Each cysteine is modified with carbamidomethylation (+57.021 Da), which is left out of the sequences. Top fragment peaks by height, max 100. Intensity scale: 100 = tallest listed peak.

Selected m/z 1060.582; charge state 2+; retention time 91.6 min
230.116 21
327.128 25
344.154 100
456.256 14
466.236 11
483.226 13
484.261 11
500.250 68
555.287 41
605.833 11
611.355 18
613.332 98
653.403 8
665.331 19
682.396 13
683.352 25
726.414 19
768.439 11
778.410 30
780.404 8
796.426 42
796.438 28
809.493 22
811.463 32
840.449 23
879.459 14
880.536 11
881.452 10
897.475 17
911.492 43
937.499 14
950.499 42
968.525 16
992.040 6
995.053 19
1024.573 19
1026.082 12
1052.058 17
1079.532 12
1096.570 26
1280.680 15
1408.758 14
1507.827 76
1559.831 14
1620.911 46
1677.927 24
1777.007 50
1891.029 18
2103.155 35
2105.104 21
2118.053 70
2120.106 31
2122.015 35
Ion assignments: 344.154 y3, 613.332 y6, 1507.827 b15, 500.250 y5, 1777.007 b18, 1620.911 b16, 911.492 y9, 796.426 b7, 950.499 b9-H2O, 555.287 b5, 778.410 b7-H2O, 1096.570 b11, 683.352 b6, 327.128 y3-NH3, 1677.927 b17, 840.449 y8, 230.116 y2, 1024.573 y10, 665.331 b6-H2O, 1891.029 b19, 897.475 b8, 1052.058 precursor-NH3^2+, 968.525 b9, 1280.680 b13, 879.459 b8-H2O, 1408.758 b14, 456.256 a4, 483.226 y5-NH3, 1079.532 b11-NH3, 768.439 a7, 466.236 b4-H2O, 484.261 b4
Candidates:
* QNIQAQLTAGAIAQVIGVNPN - 99%
Mods: none
Molecular formula: C91H154N28O30
Bonds covered: 15 of 20
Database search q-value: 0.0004

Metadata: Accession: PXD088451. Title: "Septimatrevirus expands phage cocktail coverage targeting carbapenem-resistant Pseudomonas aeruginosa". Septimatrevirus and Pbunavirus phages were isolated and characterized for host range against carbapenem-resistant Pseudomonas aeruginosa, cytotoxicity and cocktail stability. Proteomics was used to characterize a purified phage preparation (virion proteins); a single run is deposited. Enzymatic digestion was performed using trypsin. Tandem mass spectra were obtained on timsTOF HT.